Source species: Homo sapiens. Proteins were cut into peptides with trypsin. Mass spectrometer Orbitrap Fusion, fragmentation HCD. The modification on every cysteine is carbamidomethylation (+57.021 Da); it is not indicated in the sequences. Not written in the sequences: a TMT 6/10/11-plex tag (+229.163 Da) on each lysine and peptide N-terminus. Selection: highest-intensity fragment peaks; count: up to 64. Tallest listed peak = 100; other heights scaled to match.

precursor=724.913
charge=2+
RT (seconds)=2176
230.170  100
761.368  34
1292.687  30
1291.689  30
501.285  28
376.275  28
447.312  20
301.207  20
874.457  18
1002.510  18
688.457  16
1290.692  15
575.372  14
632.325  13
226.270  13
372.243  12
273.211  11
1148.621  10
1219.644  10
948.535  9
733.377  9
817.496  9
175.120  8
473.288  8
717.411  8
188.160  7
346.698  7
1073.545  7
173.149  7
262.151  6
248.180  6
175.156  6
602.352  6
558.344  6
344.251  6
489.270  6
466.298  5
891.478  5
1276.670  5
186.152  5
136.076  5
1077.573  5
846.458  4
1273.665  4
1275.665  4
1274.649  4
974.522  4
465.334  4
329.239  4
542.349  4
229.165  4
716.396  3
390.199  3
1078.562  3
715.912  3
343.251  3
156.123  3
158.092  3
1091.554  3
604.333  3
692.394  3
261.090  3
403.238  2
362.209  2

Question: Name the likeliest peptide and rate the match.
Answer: AAEMELQAK
Confidence: 0.99

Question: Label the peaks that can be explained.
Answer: whole tag = 230.170, int EM = 261.090, a1 = 273.211, b1 = 301.207, a2 = 344.251, b2 = 372.243, y1 = 376.275, y2 = 447.312, a3 = 473.288, b3 = 501.285, y3-NH3 = 558.344, y3 = 575.372, a4 = 604.333, b4 = 632.325, y4 = 688.457, p-H2O^2 = 715.912, p-NH3^2 = 716.396, a5 = 733.377, b5 = 761.368, y5 = 817.496, a6 = 846.458, b6 = 874.457, y6 = 948.535, a7 = 974.522, b7 = 1002.510, b8 = 1073.545, y7 = 1077.573, y8 = 1148.621

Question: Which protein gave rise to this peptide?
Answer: Homeobox protein TGIF1 (TGIF1, Q15583), residues 390 to 398.